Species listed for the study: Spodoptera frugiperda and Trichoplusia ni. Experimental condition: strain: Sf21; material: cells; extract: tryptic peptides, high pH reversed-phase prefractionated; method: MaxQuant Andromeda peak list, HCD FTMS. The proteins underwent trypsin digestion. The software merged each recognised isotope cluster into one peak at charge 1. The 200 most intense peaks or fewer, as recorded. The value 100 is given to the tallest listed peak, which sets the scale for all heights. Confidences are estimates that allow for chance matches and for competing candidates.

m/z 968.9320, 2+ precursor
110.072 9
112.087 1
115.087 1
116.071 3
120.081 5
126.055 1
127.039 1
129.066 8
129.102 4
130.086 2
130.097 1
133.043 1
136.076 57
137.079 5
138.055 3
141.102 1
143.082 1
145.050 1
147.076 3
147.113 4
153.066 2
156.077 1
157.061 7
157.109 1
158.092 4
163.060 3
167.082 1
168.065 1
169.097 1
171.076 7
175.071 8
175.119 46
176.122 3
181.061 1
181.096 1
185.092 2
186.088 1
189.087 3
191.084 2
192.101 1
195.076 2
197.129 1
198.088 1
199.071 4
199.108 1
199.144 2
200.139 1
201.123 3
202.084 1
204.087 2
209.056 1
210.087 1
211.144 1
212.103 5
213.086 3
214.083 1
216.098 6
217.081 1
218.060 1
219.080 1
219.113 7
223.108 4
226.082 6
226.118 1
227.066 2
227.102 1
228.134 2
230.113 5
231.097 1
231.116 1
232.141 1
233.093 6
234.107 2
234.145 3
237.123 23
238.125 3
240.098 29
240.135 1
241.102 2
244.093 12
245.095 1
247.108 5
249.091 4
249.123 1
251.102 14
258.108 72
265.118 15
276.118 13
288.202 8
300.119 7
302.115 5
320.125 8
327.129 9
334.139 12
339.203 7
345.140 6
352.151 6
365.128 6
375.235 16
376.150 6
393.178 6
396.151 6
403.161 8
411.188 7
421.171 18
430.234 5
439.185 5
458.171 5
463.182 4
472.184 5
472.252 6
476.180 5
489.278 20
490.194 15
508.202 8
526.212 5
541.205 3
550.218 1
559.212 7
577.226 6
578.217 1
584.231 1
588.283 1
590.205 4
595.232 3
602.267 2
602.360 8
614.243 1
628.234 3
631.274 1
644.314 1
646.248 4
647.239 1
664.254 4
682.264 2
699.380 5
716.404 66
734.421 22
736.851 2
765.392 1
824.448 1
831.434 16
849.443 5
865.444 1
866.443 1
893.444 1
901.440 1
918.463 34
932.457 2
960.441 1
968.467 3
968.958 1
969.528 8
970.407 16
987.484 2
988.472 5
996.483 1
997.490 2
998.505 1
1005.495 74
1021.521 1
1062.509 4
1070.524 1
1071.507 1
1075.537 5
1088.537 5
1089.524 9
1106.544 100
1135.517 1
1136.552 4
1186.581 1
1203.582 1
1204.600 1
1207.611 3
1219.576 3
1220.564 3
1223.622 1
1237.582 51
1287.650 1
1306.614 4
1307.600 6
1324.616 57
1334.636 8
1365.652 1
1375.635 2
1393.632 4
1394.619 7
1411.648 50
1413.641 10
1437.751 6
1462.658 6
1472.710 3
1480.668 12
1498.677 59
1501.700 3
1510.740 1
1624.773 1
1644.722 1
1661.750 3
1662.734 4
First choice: SSTYSSSMTSSDNLNSIR
Assignment confidence: 99%
Modifications: none | Chemical formula: C76H125N23O34S | Precursor mass error: +0.7 ppm | Bonds covered: 16 of 17 | Neutral mass: 1935.849 Da
Marked peaks:
112.087	imm(R-NH3)
136.076	imm(Y)
137.079	imm(Y)+i
147.076	a2
157.061	b2-H2O
157.109	y1-H2O
158.092	y1-NH3
171.076	int(ST-H2O)
175.071	b2
175.119	y1
176.122	y1+i
189.087	int(ST)
191.084	int(SM-CO)
200.139	int(NL-CO)
201.123	int(SI)
202.084	int(NS)
219.080	int(SM)
223.108	int(YS-CO)
228.134	int(NL)
233.093	int(MT)
237.123	int(TY-CO)
238.125	int(TY-CO)+i
247.108	int(TY-H2O)
251.102	int(YS)
258.108	b3-H2O
265.118	int(TY)
276.118	b3
288.202	y2
302.115	int(SMT-H2O)
320.125	int(SMT)
334.139	int(STY-H2O)
352.151	int(STY)
375.235	y3
411.188	a4
421.171	b4-H2O
439.185	b4
472.252	y4-NH3
489.278	y4
508.202	b5-H2O
526.212	b5
595.232	b6-H2O
602.360	y5
682.264	b7-H2O
699.380	y6-NH3
716.404	y6
831.434	y7
901.440	y8-NH3
918.463	y8
987.484	y9-H2O
988.472	y9-NH3
1005.495	y9
1088.537	y10-H2O
1089.524	y10-NH3
1106.544	y10
1219.576	y11-H2O
1220.564	y11-NH3
1237.582	y11
1306.614	y12-H2O
1307.600	y12-NH3
1324.616	y12
1393.632	y13-H2O
1394.619	y13-NH3
1411.648	y13
1480.668	y14-H2O
1498.677	y14
1644.722	y15-NH3
1661.750	y15